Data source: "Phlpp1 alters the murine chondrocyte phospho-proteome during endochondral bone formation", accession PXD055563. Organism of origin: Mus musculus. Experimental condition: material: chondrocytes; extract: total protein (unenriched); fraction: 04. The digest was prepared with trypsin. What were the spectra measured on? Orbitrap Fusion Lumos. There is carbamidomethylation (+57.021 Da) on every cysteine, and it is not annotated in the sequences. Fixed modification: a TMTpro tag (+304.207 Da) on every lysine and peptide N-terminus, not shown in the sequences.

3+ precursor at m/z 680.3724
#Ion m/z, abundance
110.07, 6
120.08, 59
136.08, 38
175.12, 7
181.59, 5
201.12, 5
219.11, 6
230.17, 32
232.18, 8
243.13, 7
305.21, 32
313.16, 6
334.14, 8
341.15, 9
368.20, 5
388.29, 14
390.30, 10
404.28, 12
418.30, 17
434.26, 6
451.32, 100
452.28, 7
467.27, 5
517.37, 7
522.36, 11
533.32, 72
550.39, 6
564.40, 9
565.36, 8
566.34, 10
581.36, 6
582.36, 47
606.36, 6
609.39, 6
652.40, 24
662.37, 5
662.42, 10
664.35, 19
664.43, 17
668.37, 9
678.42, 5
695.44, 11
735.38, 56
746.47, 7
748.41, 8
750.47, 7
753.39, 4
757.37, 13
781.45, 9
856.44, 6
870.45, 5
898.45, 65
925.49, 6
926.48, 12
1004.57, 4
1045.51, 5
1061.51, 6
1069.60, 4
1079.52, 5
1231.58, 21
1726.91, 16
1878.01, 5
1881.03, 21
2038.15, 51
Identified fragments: y1 at 451.32, y2 at 582.36, y3 at 695.44, b1 at 434.26, b3 at 664.35, b4 at 735.38, b5 at 898.45, b6 at 1045.51, b8 at 1231.58, y3-NH3 at 678.42, a5 at 870.45, int FA at 219.11, int FAD at 334.14, imm F at 120.08, imm Y at 136.08, whole tag at 305.21
Leading candidate: ETEAYFADLIMK
Confidence in the match: 99%
Molecular formula: C81[13C]14H149N15[15N]4O27S
Monoisotopic mass: 2038.0942 Da
Intensity explained: 47%
Bond coverage: 9 of 11
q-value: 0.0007
Protein match: S1 RNA-binding domain-containing protein 1 (Srbd1, Q497V5)
Taxon: Mus musculus
Order not shown by the fragments: T2-E3, A7-D8